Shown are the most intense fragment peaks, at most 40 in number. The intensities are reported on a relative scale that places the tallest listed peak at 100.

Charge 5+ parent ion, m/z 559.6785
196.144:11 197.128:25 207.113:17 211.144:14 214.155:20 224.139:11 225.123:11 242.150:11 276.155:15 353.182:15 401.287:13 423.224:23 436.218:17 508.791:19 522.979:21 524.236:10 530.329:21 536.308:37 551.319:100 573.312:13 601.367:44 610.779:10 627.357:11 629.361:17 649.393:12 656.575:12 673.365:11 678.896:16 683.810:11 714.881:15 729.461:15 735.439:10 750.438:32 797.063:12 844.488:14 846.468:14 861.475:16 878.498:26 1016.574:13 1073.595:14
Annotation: 401.287 -> y3+; 530.329 -> y4+; 601.367 -> y5+; 729.461 -> y6+; 844.488 -> y7+; 1016.574 -> y9+; 508.791 -> y9++; 573.312 -> y10++; 714.881 -> y12++; 683.810 -> b12++
Ranking: {"TAAYGHFGREEFPWEATDKAEILR": "90%"}
PTMs: none
Precursor mass error: +1.8 ppm
Share of listed intensity explained: 24%
Taxon: Aliivibrio salmonicida
Order taken from the database: T1-F12, P13-W14, A16-T17, I22-R24
Looks chimeric with: QLQTILFEK/2 at m/z 560.32, with 242.150 -> b2+; 276.155 -> y2+; 423.224 -> y3+; 536.308 -> y4+; 649.393 -> y5+; 750.438 -> y6+; 878.498 -> y7+

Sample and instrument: Species sampled: Aliivibrio salmonicida LFI1238. Recorded for this sample: strain: LFI1238; medium: minimal medium with 1% beta-chitin as sole carbon source; time: mid-exponential phase. Digestion: trypsin. Measured on Q Exactive (HCD).